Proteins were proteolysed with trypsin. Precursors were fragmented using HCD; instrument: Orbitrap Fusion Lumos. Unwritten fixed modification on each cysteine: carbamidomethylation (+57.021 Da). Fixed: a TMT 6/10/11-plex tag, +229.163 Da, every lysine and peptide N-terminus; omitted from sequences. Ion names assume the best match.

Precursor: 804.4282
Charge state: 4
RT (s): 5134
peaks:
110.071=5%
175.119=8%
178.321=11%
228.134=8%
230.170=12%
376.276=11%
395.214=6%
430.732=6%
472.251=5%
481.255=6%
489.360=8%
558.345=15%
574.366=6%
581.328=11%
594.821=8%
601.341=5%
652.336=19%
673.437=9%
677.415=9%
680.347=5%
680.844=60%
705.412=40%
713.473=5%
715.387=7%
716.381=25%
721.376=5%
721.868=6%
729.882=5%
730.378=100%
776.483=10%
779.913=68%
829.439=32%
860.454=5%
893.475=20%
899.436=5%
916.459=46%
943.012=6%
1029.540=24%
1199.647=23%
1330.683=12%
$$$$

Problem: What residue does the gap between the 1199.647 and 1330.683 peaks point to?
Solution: The gap equals 131.036 and corresponds to methionine (M), which has a residue mass of 131.040.

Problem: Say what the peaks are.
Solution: y1 175.119 | y5 601.341 | y6 715.387 | y8 916.459 | y9 1029.540 | y11 1199.647 | y12 1330.683 | b3 581.328 | b5^2 395.214 | b6 860.454 | b6^2 430.732 | b7^2 481.255 | b9^2 594.821 | b10^2 652.336 | b11^2 680.844 | b12^2 730.378 | b13^2 779.913 | b15^2 893.475 | b16^2 943.012 | y8-NH3 899.436 | b7-H2O^2 472.251 | b12-H2O^2 721.376 | b12-NH3^2 721.868 | internal LN 228.134 | immonium H 110.071 | cleaved tag 230.170

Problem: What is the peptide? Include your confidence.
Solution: HVDAHATLNDGVVVQVMGLLSNNNQALR (near certain)

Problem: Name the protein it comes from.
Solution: Ras GTPase-activating protein-binding protein 1 (G3BP1, Q13283), residues 79 to 106.

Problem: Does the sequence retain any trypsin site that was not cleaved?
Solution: No, none.

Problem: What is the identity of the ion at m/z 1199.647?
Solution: m/z 1199.647 represents y11, namely the last 11 residues (GLLSNNNQALR), charge 1+.